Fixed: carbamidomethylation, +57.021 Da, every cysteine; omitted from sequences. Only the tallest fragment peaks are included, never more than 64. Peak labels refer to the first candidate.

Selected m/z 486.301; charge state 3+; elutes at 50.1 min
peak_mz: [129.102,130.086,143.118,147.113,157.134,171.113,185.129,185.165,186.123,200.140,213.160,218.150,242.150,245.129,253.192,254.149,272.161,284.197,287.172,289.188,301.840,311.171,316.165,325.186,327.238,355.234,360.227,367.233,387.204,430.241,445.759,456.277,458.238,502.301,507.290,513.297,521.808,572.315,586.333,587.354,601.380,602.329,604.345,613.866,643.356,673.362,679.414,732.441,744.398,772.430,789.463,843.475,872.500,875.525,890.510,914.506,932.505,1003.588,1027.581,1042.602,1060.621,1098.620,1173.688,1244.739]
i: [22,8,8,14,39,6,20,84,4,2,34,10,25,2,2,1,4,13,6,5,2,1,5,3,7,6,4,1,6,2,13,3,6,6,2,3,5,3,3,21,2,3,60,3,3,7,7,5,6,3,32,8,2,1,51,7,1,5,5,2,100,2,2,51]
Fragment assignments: 129.102 = y1-H2O | 130.086 = y1-NH3 | 143.118 = IG-CO internal | 147.113 = y1 | 157.134 = LA-CO internal | 171.113 = IG internal | 185.129 = LA internal | 185.165 = a2 | 186.123 = GK internal | 200.140 = y2-H2O | 213.160 = b2 | 218.150 = y2 | 242.150 = AIG internal | 245.129 = PF internal | 254.149 = y5 2+ | 272.161 = y3-NH3 | 284.197 = b3 | 287.172 = TGK internal | 289.188 = y3 | 316.165 = PFA internal | 355.234 = LAIG internal | 360.227 = y4 | 387.204 = PFAA internal | 445.759 = y9 2+ | 458.238 = PFAAA internal | 502.301 = y10 2+ | 507.290 = y5 | 521.808 = y11-H2O 2+ | 587.354 = y12 2+ | 604.345 = y6 | 613.866 = y13-H2O 2+ | 679.414 = y14 2+ | 732.441 = y7 | 772.430 = y8-NH3 | 789.463 = y8 | 872.500 = y9-H2O | 890.510 = y9 | 1003.588 = y10 | 1042.602 = y11-H2O | 1060.621 = y11 | 1244.739 = y13
Leading candidate: VLAIGLTGKPFAAAK (confidence 0.99)
Calculated monoisotopic mass: 1455.8813 Da; Explained intensity: 90%; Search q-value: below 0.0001

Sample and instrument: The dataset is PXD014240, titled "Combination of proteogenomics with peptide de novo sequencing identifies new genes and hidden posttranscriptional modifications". Sample organism: Sordaria macrospora. Peptides were produced with trypsin as the protease.